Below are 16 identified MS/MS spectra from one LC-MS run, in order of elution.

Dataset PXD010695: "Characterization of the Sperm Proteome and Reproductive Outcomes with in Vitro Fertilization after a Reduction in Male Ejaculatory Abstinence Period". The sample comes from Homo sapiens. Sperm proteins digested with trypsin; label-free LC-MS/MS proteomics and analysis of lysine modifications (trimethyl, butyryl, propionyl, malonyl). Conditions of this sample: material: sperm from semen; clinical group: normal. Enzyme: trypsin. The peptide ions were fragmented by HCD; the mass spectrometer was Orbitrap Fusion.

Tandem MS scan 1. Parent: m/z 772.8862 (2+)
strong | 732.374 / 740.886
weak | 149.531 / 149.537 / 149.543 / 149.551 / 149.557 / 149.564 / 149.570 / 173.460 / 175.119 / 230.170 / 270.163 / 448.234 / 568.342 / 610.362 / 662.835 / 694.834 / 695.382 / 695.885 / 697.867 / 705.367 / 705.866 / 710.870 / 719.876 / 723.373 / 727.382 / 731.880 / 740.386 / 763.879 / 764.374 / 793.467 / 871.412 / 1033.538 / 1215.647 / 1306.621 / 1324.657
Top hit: (tmt)-SHRPNM(ox)ELC(cam)R (0.90)
Chemical formula: C59[13C]4H106N21[15N]O19S2; Intensity explained: 58%; Protein: Tektin-4 (TEKT4, Q8WW24); Residues the ladder does not order: S1-R3, P4-E7, L8-C9
Ions assigned: p-CH4SO^2+ (740.886), p-NH3^2+ (764.374), y1 (175.119), y7-CH4SO (871.412), y3 (448.234), p-H2O^2+ (763.879), b7-CH4SO (1033.538), intact tag (230.170), b3 (610.362)

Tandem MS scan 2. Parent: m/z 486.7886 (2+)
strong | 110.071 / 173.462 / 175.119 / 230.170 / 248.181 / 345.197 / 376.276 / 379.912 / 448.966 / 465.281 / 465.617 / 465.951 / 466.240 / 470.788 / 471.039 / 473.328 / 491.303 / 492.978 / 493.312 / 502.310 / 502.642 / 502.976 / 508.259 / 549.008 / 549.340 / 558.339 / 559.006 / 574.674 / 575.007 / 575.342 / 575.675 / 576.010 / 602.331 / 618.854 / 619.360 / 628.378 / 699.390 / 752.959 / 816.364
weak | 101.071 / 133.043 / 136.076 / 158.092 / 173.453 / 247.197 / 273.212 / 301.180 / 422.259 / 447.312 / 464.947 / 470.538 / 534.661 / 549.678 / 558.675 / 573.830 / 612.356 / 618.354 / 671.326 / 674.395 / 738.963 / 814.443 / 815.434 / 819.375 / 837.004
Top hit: (tmt)-DPAVSVR (0.90)
Chemical formula: C39[13C]4H74N11[15N]O13; Intensity explained: 15%; Protein: Condensin-2 complex subunit D3 (NCAPD3, P42695); Residues the ladder does not order: P2-V4
Ions assigned: intact tag (230.170), y6 (628.378), y1 (175.119), b1 (345.197), b5 (699.390), y1-NH3 (158.092), b4 (612.356)

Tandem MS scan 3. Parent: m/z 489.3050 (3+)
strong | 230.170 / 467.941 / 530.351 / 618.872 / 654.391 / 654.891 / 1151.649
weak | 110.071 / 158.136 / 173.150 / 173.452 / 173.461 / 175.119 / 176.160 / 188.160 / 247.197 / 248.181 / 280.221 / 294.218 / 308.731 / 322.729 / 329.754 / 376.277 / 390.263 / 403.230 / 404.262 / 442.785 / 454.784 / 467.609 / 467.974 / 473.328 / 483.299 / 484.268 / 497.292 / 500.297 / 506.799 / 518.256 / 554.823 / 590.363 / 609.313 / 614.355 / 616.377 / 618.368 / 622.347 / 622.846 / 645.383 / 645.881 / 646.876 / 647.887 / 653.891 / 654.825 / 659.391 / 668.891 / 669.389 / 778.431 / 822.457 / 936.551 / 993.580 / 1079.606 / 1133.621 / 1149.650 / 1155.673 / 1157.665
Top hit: (tmt)-GK(tmt)YEGPK(tmt) (0.90)
Chemical formula: C59[13C]12H115N12[15N]3O17; Intensity explained: 15%; Protein: 5'-nucleotidase domain-containing protein 1 (NT5DC1, Q5TFE4); Residues the ladder does not order: none
Ions assigned: intact tag (230.170), y3 (530.351), y1 (376.277), b5^2+ (497.292), y2 (473.328), y5 (822.457), y4 (659.391), p-H2O^3+ (483.299), b4 (936.551), b3^2+ (404.262), b5 (993.580), b2^2+ (322.729), y6^2+ (590.363)

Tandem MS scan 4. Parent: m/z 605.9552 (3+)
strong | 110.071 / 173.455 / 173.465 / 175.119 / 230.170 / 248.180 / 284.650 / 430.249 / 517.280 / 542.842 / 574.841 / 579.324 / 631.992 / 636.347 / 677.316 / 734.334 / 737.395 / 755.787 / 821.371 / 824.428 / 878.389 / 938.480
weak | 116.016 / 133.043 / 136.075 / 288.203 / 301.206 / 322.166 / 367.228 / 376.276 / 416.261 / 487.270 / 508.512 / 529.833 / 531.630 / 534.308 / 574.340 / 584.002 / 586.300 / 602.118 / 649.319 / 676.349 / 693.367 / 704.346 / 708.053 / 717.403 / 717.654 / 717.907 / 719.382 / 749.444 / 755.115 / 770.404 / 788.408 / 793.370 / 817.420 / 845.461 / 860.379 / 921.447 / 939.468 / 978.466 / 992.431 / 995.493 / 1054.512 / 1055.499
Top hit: (tmt)-AESC(cam)GSGNSTGYQIR (0.99)
Chemical formula: C70[13C]4H119N22[15N]O28S; Intensity explained: 43%; Protein: ATP-dependent DNA/RNA helicase DHX36 (DHX36, Q9H2U1); Residues the ladder does not order: none
Ions assigned: y5 (636.347), y6 (737.395), intact tag (230.170), y7 (824.428), b5 (734.334), b7 (878.389), y1 (175.119), b4 (677.316), b3 (517.280), y4 (579.324), b2 (430.249), y8 (938.480), b6 (821.371), y9-NH3 (978.466), y3 (416.261), a6 (793.370), b8 (992.431), y9 (995.493), immonium C(cam) (133.043), b1 (301.206), a4 (649.319), immonium Y (136.075), y8-NH3 (921.447), y6-H2O (719.382), b7-H2O (860.379), y2 (288.203)

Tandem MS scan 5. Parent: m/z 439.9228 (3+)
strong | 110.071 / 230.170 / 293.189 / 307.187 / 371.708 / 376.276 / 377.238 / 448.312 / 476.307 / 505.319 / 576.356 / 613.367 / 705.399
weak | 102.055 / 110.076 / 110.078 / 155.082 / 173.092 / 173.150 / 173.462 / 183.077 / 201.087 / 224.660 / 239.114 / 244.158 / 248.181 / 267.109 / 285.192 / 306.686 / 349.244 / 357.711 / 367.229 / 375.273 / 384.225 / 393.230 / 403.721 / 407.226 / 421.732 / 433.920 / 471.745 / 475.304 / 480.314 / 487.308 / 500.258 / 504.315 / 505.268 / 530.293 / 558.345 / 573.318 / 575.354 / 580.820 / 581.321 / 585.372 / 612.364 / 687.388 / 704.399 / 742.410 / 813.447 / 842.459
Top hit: (tmt)-FVHEAEK(tmt) (0.99)
Chemical formula: C55[13C]8H98N12[15N]2O16; Intensity explained: 90%; Protein: Stabilizer of axonemal microtubules 1 (SAXO1, Q8IYX7); Residues the ladder does not order: none
Ions assigned: b2 (476.307), immonium H (110.071), y3 (576.356), y2 (505.319), b3^2+ (307.187), b1 (377.238), y1 (376.276), y4 (705.399), b3 (613.367), b4^2+ (371.708), intact tag (230.170), a2 (448.312), immonium E (102.055), y2-H2O (487.308), y4-H2O (687.388), a3 (585.372), a1 (349.244), b5^2+ (407.226), p-H2O^3+ (433.920), y5^2+ (421.732), EA-CO internal (173.092), y2-H2O^2+ (244.158), HE internal (267.109), b4 (742.410), EA-H2O internal (183.077), EA internal (201.087), y3-H2O (558.345), y5 (842.459), b6^2+ (471.745), b5 (813.447), HE-CO internal (239.114)

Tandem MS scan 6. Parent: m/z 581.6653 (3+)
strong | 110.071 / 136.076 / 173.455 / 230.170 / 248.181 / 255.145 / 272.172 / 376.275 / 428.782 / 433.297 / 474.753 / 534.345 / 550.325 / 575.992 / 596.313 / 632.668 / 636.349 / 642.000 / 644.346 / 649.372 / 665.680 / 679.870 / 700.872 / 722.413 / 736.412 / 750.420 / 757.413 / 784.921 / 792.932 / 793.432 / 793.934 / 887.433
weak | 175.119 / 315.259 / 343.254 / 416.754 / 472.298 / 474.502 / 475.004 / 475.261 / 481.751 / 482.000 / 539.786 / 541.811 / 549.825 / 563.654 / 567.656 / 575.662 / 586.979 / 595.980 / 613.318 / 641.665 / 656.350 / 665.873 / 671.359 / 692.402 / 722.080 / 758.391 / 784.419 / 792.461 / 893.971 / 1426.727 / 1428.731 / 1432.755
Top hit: (tmt)-IEGDNENK(tmt)LPR (0.99)
Chemical formula: C69[13C]8H129N19[15N]2O24; Intensity explained: 35%; Protein: RNA-binding protein FXR1 (FXR1, P51114); Residues the ladder does not order: G3-D4, N7-K8
Ions assigned: y7^2+ (550.325), b4 (644.346), b8^2+ (679.870), intact tag (230.170), b9^2+ (736.412), p-NH3^3+ (575.992), y10^2+ (700.872), y2-NH3 (255.145), y5^2+ (428.782), y9^2+ (636.349), y2 (272.172), b6 (887.433), b1 (343.254), b5 (758.391), p-H2O^3+ (575.662), b2 (472.298), y1 (175.119), a1 (315.259), y7-NH3^2+ (541.811), b8-NH3^2+ (671.359)

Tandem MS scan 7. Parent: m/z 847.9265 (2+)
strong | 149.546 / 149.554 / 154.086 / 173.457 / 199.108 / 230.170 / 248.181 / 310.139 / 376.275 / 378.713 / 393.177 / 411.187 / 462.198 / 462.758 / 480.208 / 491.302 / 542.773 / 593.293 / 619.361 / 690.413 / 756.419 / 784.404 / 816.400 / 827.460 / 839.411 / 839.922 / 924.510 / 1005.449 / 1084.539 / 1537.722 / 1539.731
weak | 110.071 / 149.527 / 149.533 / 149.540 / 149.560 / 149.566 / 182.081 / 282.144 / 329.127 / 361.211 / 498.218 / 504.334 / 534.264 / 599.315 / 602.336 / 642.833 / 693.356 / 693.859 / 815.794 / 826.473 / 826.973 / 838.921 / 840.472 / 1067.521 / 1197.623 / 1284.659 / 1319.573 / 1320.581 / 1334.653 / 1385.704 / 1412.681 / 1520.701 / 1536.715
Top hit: (tmt)-MSGQEQDWQK(tmt) (0.90)
Chemical formula: C67[13C]8H117N17[15N]2O23S; Intensity explained: 15%; Protein: Glutamine-rich protein 2 (QRICH2, Q9H0J4); Residues the ladder does not order: S2-D7
Ions assigned: y1 (376.275), intact tag (230.170), b7 (1005.449), y3 (690.413), p-NH3^2+ (839.411), y9 (1334.653), p-H2O^2+ (838.921), b1 (361.211), y2 (504.334)

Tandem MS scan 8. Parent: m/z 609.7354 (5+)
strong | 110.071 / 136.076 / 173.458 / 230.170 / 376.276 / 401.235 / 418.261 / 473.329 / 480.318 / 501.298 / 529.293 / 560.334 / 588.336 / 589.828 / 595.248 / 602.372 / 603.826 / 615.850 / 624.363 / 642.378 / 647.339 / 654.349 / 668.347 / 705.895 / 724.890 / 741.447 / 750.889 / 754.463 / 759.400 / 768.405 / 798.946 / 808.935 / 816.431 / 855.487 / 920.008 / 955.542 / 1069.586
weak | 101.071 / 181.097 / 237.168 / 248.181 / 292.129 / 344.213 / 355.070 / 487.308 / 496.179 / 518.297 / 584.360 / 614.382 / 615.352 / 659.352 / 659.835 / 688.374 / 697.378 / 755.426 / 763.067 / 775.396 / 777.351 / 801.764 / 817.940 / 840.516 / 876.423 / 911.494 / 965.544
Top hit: (tmt)-NGQLVVDNHEISVYQC(cam)K(tmt)EPK(tmt) (0.99)
Chemical formula: C125[13C]12H221N32[15N]3O40S; Intensity explained: 85%; Protein: Glyceraldehyde-3-phosphate dehydrogenase, testis-specific (GAPDHS, O14556); Residues the ladder does not order: none
Ions assigned: y2 (473.329), b12-H2O^2+ (759.400), b3 (529.293), immonium Y (136.076), y5^2+ (560.334), b10^2+ (668.347), b4 (642.378), y6^2+ (624.363), y7^2+ (705.895), b11^2+ (724.890), intact tag (230.170), b12^2+ (768.405), b13-H2O^2+ (808.935), y9^2+ (798.946), y6-NH3^2+ (615.850), y4^2+ (480.318), y10^2+ (855.487), y1 (376.276), immonium H (110.071), b9^2+ (603.826), b5 (741.447), b8 (1069.586), y11^2+ (920.008), b7 (955.542), C(cam)K(tmt)E internal (647.339), a3 (501.298), y3 (602.372), b2 (401.235), y16^3+ (801.764), b10-NH3^2+ (659.835), y2^2+ (237.168), a4 (614.382), y8^2+ (755.426), immonium Q (101.071), YQ internal (292.129), b6 (840.516), QC(cam)K(tmt)E internal (775.396), K(tmt)E internal (487.308), b1 (344.213), C(cam)K(tmt) internal (518.297), y3-H2O (584.360), b13^2+ (817.940), y11-NH3^2+ (911.494), DNHE internal (496.179), y13^3+ (697.378)

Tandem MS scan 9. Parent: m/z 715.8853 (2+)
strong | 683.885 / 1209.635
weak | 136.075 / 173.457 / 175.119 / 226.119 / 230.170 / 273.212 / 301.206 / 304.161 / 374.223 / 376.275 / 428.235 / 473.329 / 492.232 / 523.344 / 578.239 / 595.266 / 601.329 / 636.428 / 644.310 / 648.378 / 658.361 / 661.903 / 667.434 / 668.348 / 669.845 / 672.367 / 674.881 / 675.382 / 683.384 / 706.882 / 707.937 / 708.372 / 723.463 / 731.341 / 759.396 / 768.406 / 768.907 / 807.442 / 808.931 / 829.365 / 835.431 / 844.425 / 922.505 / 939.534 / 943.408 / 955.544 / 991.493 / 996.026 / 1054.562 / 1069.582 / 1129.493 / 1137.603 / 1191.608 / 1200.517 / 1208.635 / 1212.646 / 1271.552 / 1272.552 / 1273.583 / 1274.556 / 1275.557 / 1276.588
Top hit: (tmt)-M(ox)DSESLFK(tmt) (0.90)
Chemical formula: C57[13C]8H105N11[15N]2O20S; Intensity explained: 51%; Protein: Mannose-1-phosphate guanylyltransferase regulatory subunit alpha (GMPPA, Q96IJ6); Residues the ladder does not order: S3-E4
Ions assigned: p-CH4SO^2+ (683.885), intact tag (230.170), y1 (376.275), y6 (939.534), y7 (1054.562), y2 (523.344), b7-CH4SO (991.493), b2-CH4SO (428.235), y4 (723.463), b6-CH4SO (844.425), b4-CH4SO (644.310), b5-CH4SO (731.341), y3 (636.428), y6-NH3 (922.505), b2 (492.232), p-H2O^2+ (706.882)
Probably co-isolated: (tmt)-AWNAYPYC(cam)R [z=2] - y1 (175.119), y4 (595.266), b3 (601.329), b4 (672.367), y6 (829.365), b5 (835.431), y7 (943.408), y8 (1129.493)

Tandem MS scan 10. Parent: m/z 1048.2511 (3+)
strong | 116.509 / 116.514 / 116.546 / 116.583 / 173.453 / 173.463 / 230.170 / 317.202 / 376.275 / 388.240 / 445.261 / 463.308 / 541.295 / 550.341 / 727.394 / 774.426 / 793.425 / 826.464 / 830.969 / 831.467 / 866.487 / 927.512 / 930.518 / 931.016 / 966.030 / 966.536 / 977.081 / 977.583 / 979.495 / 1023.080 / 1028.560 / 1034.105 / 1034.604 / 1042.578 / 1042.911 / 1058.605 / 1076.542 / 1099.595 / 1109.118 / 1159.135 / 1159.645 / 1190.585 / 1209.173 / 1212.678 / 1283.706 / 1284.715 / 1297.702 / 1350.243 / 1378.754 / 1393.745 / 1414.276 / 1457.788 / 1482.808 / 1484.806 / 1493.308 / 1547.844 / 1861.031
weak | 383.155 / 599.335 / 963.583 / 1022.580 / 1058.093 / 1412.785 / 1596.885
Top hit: (tmt)-SAGPGQVTTALAGAAIK(tmt)NPGENESSK(tmt) (0.99)
Chemical formula: C126[13C]12H231N34[15N]3O45; Intensity explained: 75%; Protein: Golgi-associated RAB2 interactor protein 3 (GARIN3, Q8TC56); Residues the ladder does not order: P4-G5, G13-A14, G20-E21, N22-E23
Ions assigned: p-NH3^3+ 13C (1042.911), y8 (1076.542), b18^2+ 13C (1034.604), intact tag (230.170), b17^2+ 13C (977.583), p-NH3^3+ (1042.578), b18^2+ (1034.105), y9 (1190.585), b6 (727.394), b17^2+ (977.081), b7 (826.464), y19^2+ 13C (1159.645), b3 (445.261), b2 (388.240), b10 (1099.595), y14^2+ 13C (931.016), b1 (317.202), y5 (793.425), y10 (1547.844), y15^2+ 13C (966.536), y10^2+ (774.426), y1 (376.275), y3 (550.341), y14^2+ (930.518), y16^2+ 13C (1023.080), b8 (927.512), b12 13C (1284.715), y12^2+ (866.487), b12 (1283.706), b11 (1212.678), y7 (979.495), y11^2+ 13C (831.467), b9 (1028.560), y19^2+ (1159.135), b15 (1482.808), y2 (463.308), y11^2+ (830.969), y15^2+ (966.030), y16^2+ (1022.580), b5 (599.335), y17^2+ (1058.093)

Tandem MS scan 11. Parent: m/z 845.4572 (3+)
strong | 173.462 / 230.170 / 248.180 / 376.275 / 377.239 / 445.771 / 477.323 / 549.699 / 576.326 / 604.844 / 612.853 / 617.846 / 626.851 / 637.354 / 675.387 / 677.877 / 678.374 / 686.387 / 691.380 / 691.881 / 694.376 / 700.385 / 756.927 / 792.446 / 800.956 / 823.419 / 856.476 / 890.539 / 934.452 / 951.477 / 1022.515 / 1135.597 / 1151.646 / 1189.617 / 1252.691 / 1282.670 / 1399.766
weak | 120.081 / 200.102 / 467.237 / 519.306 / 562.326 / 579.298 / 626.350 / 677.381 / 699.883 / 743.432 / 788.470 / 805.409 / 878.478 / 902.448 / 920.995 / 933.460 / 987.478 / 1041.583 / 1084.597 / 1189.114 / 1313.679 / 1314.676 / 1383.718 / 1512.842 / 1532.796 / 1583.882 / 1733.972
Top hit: (tmt)-K(tmt)TSDFNTFLAQEGC(cam)TK(tmt) (0.99)
Chemical formula: C103[13C]12H183N24[15N]3O34S; Intensity explained: 76%; Protein: Cysteine and histidine-rich domain-containing protein 1 (CHORDC1, Q9UHD1); Residues the ladder does not order: K1-D4
Ions assigned: b7^2+ (626.851), b8^2+ (700.385), y4 (694.376), y7 (1022.515), b9^2+ (756.927), y5 (823.419), b6^2+ (576.326), y1 (376.275), y6 (951.477), intact tag (230.170), b4^2+ (445.771), b10^2+ (792.446), b7-H2O^2+ (617.846), y8 (1135.597), y2 (477.323), b8-H2O^2+ 13C (691.881), b8-H2O^2+ (691.380), y6-NH3 (934.452), y3 (637.354), b11^2+ (856.476), b7 (1252.691), y9 (1282.670), b6 (1151.646), b4 (890.539), b8 (1399.766), immonium F (120.081), y6-H2O^2+ (467.237), b9 (1512.842), b12^2+ (920.995), b10 (1583.882), y5-H2O (805.409), y6-H2O (933.460), b5^2+ (519.306), y10 (1383.718), AQ internal (200.102)

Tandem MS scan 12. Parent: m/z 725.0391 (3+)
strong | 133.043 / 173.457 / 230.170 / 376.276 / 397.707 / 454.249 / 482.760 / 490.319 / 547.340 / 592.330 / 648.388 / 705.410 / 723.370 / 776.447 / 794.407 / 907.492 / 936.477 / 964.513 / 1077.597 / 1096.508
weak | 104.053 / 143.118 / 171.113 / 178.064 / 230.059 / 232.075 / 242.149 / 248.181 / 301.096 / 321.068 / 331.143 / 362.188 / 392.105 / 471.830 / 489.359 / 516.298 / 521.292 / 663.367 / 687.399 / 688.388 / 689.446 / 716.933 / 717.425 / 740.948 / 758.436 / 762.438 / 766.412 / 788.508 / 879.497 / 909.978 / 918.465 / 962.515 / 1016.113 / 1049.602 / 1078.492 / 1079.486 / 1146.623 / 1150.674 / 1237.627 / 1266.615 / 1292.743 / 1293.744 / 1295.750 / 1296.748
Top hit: (tmt)-YGAAMALGIC(cam)C(cam)AGTGNK(tmt) (0.99)
Chemical formula: C86[13C]8H155N23[15N]2O27S3; Intensity explained: 81%; Protein: 26S proteasome non-ATPase regulatory subunit 1 (PSMD1, Q99460); Residues the ladder does not order: Y1-A3
Ions assigned: b8 (964.513), b6 (794.407), y5 (705.410), y3 (547.340), b5 (723.370), b7 (907.492), y6 (776.447), intact tag (230.170), b9 (1077.597), b4 (592.330), y7 (936.477), y8 (1096.508), y1 (376.276), y4 (648.388), y2 (490.319), immonium C(cam) (133.043), y5-H2O (687.399), C(cam)C(cam) internal (321.068), b3 (521.292), y6-H2O (758.436), a9 (1049.602), b10 (1237.627), y5-NH3 (688.388), C(cam)C(cam)A internal (392.105), y7-H2O (918.465), immonium M (104.053), a6 (766.412), LG-CO internal (143.118), y10 (1266.615), y8-NH3 (1079.486), y8-H2O (1078.492), LG internal (171.113), GIC(cam) internal (331.143), a7 (879.497), ALG internal (242.149), C(cam)A internal (232.075)
Probably co-isolated: (tmt)-ANTFVAELK(tmt) [z=2] - y2 (489.359), b3 (516.298), b4 (663.367), b5 (762.438), y5 (788.508), b7 (962.515), y8 (1150.674)

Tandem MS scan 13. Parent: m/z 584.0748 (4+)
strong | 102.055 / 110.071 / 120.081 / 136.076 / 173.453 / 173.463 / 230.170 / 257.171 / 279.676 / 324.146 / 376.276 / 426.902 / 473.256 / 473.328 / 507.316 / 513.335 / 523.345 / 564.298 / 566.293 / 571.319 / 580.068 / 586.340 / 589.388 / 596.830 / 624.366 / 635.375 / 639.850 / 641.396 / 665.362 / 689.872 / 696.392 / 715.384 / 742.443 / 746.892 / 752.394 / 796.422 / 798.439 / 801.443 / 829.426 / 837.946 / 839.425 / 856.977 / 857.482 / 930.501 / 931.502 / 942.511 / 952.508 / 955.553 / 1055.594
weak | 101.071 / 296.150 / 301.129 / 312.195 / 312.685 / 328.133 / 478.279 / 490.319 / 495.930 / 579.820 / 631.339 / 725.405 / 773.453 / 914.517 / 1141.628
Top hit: (tmt)-QDIENILHWNVTQHK(tmt) (0.99)
Chemical formula: C99[13C]8H167N27[15N]2O29; Intensity explained: 70%; Protein: Cytoplasmic aconitate hydratase (ACO1, P21399); Residues the ladder does not order: Q1-D2
Ions assigned: b5 (829.426), y1 (376.276), y2 (513.335), y8^2+ (639.850), b10^2+ (746.892), immonium H (110.071), b6 (942.511), y7^2+ (571.319), b4 (715.384), b2 (473.256), intact tag (230.170), b7 (1055.594), y2^2+ (257.171), b3 (586.340), y4 (742.443), y9^2+ (696.392), b11^2+ (796.422), b12-H2O^2+ (837.946), y6 (955.553), b8^2+ (596.830), y3 (641.396), y8^3+ (426.902), p-NH3^4+ 13C (580.068), HW internal (324.146), b9^2+ (689.872), y3-NH3 (624.366), y11-NH3^2+ (801.443), immonium E (102.055), p-NH3^4+ (579.820), y7 (1141.628), WN internal (301.129), y3-NH3^2+ (312.685), y6^2+ (478.279), immonium Q (101.071), y8-NH3^2+ (631.339), HW-CO internal (296.150), a6 (914.517)

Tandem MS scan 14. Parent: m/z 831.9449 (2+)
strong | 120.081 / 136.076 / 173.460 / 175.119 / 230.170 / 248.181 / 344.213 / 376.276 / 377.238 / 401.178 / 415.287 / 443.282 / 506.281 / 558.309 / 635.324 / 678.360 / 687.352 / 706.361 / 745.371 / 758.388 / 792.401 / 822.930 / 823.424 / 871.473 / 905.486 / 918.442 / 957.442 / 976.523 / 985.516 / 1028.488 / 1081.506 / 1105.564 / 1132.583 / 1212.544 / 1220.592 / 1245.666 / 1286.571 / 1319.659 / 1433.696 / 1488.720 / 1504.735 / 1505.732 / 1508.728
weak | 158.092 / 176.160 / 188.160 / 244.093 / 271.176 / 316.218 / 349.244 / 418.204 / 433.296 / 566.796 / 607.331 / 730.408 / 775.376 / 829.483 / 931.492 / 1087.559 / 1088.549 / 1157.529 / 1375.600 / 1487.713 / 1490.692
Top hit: (tmt)-NVDEAINFINER (0.90)
Chemical formula: C69[13C]4H116N19[15N]O24; Intensity explained: 51%; Protein: Aldehyde dehydrogenase family 3 member A2 (ALDH3A2, P51648); Residues the ladder does not order: N10-E11
Ions assigned: intact tag (230.170), y1 (175.119), y9 (1105.564), p-NH3^2+ (823.424), b3 (558.309), b5 (758.388), b7 (985.516), b1 (344.213), b6 (871.473), y10 (1220.592), b8 (1132.583), y8 (976.523), b4 (687.352), y11 (1319.659), immonium F (120.081), y3-NH3 (401.178), y6 (792.401), b2 (443.282), p-H2O^2+ (822.930), y5 (678.360), a2 (415.287), y7 (905.486), b9 (1245.666), a1 (316.218), y3 (418.204), y1-NH3 (158.092), NE internal (244.093), y6-NH3 (775.376), y9-H2O (1087.559)
Probably co-isolated: (tmt)-FEEAPDYMYLR [z=2] - b2 (506.281), b3 (635.324), b4 (706.361), y5 (745.371), b6 (918.442), y8 (1028.488), b7 (1081.506), y9 (1157.529), b8 (1212.544), y10 (1286.571), b9 (1375.600)

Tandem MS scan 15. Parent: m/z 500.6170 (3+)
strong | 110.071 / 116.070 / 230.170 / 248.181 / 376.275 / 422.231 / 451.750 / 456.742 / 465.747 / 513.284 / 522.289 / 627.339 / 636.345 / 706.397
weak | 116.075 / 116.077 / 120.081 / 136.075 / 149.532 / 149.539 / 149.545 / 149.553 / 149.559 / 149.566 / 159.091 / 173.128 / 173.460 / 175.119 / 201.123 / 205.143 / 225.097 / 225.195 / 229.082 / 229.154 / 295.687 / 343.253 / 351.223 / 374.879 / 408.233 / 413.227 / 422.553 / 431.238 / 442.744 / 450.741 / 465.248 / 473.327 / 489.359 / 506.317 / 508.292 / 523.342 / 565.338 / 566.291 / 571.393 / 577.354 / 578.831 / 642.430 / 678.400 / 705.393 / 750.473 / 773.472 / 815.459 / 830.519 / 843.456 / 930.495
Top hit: (tmt)-LYAEHSLLDLP (0.99)
Chemical formula: C67[13C]4H111N14[15N]O20; Intensity explained: 74%; Protein: Ceramide-1-phosphate transfer protein (CPTP, Q5TA50); Residues the ladder does not order: none
Ions assigned: y1 (116.070), b6^2+ (465.747), b9^2+ (636.345), b4 (706.397), b6-H2O^2+ (456.742), b5^2+ (422.231), b7-H2O^2+ (513.284), immonium H (110.071), b7^2+ (522.289), b9-H2O^2+ (627.339), intact tag (230.170), b5 (843.456), b3 (577.354), b8^2+ (578.831), SL internal (201.123), b1 (343.253), SL-CO internal (173.128), immonium Y (136.075), b2 (506.317), a4 (678.400), b6 (930.495), y2 (229.154), b5-H2O^2+ (413.227), a5 (815.459), HS internal (225.097)

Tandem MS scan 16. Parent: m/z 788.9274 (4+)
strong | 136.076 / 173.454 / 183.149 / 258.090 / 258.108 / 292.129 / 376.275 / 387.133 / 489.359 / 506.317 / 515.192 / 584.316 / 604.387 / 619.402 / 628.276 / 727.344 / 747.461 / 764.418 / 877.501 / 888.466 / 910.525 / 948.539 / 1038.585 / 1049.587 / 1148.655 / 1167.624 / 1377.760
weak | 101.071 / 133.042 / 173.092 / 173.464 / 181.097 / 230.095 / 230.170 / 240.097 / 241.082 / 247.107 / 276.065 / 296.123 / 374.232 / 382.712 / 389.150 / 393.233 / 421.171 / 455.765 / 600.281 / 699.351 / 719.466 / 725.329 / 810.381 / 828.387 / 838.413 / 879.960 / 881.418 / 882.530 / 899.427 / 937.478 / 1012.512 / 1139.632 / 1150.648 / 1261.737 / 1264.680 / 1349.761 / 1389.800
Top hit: (tmt)-YLLQYQEPIPC(cam)EQLVTALC(cam)DIK(tmt) (0.99)
Chemical formula: C137[13C]8H232N30[15N]2O41S2; Intensity explained: 87%; Protein: Proteasome subunit alpha type-4 (PSMA4, P25789); Residues the ladder does not order: P10-E12
Ions assigned: b4 (747.461), y4 (764.418), b7 (1167.624), y1 (376.275), b3 (619.402), y7 (1049.587), b5 (910.525), y2 (489.359), y3 (604.387), immonium Y (136.076), y5 (877.501), PC(cam)EQ internal (515.192), PC(cam)EQL internal (628.276), b9 (1377.760), b2 (506.317), b6 (1038.585), y8 (1148.655), QY internal (292.129), y6 (948.539), PC(cam)E internal (387.133), PC(cam)EQLV internal (727.344), PC(cam) internal (258.090), QE internal (258.108), y13^2+ (888.466), YQE internal (421.171), PIPC(cam)EQ internal (725.329), y9 (1261.737), intact tag (230.170), b1 (393.233), a4 (719.466), immonium Q (101.071), y4^2+ (382.712), C(cam)D internal (276.065), LC(cam)D internal (389.150), PC(cam)-CO internal (230.095), a5 (882.530), a7 (1139.632), b8 (1264.680), a9 (1349.761), immonium C(cam) (133.042), y13-NH3^2+ (879.960), y10 (1389.800), QE-H2O internal (240.097), TA internal (173.092)